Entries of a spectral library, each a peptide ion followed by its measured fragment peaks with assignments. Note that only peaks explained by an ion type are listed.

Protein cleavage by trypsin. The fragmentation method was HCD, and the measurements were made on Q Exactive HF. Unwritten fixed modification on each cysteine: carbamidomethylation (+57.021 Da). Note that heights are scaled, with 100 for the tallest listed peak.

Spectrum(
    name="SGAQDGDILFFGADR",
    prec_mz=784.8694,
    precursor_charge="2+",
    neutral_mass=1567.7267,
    peaks=[(825.423, 100, "y_7"), (712.340, 86, "y_6"), (1225.582, 84, "y_11"), (565.273, 77, "y_5"), (418.203, 69, "y_4"), (1110.555, 64, "y_10"), (175.118, 57, "y_1"), (216.097, 50, "b_3"), (938.504, 49, "y_8"), (145.060, 40, "b_2"), (200.102, 38, "internal AQ"), (101.071, 29, "Q immonium"), (201.123, 25, "internal DI-CO"), (344.153, 21, "b_4"), (668.317, 20, "y_12-H2O(2+)"), (459.184, 20, "b_5"), (1053.528, 19, "y_9"), (244.092, 18, "internal QD"), (120.081, 17, "F immonium"), (315.131, 13, "internal AQD"), (613.225, 13, "b_7-H2O"), (631.233, 13, "b_7"), (361.184, 12, "y_3"), (327.128, 7, "b_4-NH3"), (129.066, 6, "internal GA"), (1337.600, 6, "y_12-NH3 M+1"), (229.118, 6, "internal DI"), (1336.603, 6, "y_12-NH3"), (117.066, 6, "a_2"), (416.139, 6, "internal QDGD"), (290.145, 5, "y_2")]
)
Certainty: near certain, 99%

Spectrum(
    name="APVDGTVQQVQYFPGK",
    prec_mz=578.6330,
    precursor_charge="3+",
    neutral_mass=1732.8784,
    peaks=[(301.187, 100, "y_3"), (187.108, 75, "y_2-NH3"), (129.102, 66, "y_1-H2O"), (120.081, 38, "F immonium"), (136.076, 31, "Y immonium"), (101.071, 25, "Q immonium"), (147.113, 24, "y_1"), (640.327, 23, "b_7"), (739.372, 22, "y_6"), (201.124, 18, "internal TV"), (541.260, 17, "b_6"), (204.135, 16, "y_2"), (722.356, 16, "y_6-NH3"), (183.112, 10, "internal TV-H2O"), (200.140, 9, "internal VQ-CO"), (130.086, 9, "y_1-NH3"), (838.445, 9, "y_7"), (312.155, 8, "internal PVD"), (768.393, 8, "b_8"), (569.294, 7, "internal PVDGTV"), (228.135, 7, "internal VQ"), (197.128, 7, "internal PV"), (523.251, 7, "b_6-H2O"), (448.256, 6, "y_4"), (141.102, 5, "a_2")]
)
Certainty: near certain, 99%

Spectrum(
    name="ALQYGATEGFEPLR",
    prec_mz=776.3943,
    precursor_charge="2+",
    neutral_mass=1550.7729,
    peaks=[(1076.538, 100, "y_10"), (1239.607, 94, "y_11"), (101.071, 85, "Q immonium"), (157.134, 73, "a_2"), (718.388, 61, "y_6"), (313.187, 57, "b_3"), (948.476, 53, "y_8"), (385.255, 50, "y_3"), (185.128, 46, "b_2"), (675.320, 29, "y_12-H2O(2+)"), (1019.507, 26, "y_9"), (264.133, 22, "internal QY-CO"), (847.424, 22, "y_7"), (136.075, 22, "Y immonium"), (514.299, 20, "y_4"), (292.129, 11, "internal QY"), (175.118, 11, "y_1"), (368.228, 10, "y_3-NH3"), (242.149, 8, "internal LQ"), (120.081, 7, "F immonium"), (533.269, 6, "b_5")]
)
Certainty: near certain, 99%

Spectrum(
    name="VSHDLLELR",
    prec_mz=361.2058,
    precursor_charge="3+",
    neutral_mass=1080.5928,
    peaks=[(417.246, 100, "y_3"), (288.203, 97, "y_2"), (175.119, 72, "y_1"), (758.441, 57, "y_6"), (439.193, 53, "b_4"), (225.098, 47, "internal SH"), (340.124, 37, "internal SHD"), (552.277, 29, "b_5"), (253.091, 27, "internal HD"), (530.330, 17, "y_4"), (110.071, 17, "H immonium"), (399.234, 14, "y_3-H2O"), (448.251, 14, "y_7(2+)"), (491.769, 13, "y_8(2+)")]
)
Certainty: near certain, 99%

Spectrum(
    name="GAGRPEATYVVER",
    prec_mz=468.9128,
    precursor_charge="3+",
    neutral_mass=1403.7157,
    peaks=[(136.076, 100, "Y immonium"), (175.119, 74, "y_1"), (403.228, 63, "y_3"), (502.299, 47, "y_4"), (638.836, 27, "y_11(2+)"), (665.357, 24, "y_5"), (101.071, 23, "a_2"), (304.161, 22, "y_2"), (102.055, 20, "E immonium"), (740.368, 19, "b_8"), (722.354, 17, "b_8-H2O"), (129.066, 15, "b_2"), (568.277, 14, "b_6"), (820.424, 10, "y_7-NH3"), (158.092, 10, "a_3"), (766.402, 5, "y_6"), (173.092, 5, "internal AT")]
)
Certainty: near certain, 99%